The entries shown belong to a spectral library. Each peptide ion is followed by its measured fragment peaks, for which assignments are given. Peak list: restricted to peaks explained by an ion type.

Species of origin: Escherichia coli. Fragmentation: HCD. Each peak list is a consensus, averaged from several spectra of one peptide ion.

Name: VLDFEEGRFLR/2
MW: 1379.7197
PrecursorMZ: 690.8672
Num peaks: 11
120.08 27 imm F
175.12 50 y1
185.17 36 a2
213.16 14 b2
324.70 13 y5 2+
328.19 15 b3
389.22 16 y6 2+
527.28 100 y8 2+
584.79 13 y9 2+
682.36 14 precursor-NH3 2+
1151.55 22 y9-NH3
Confidence in the match: near certain, 99%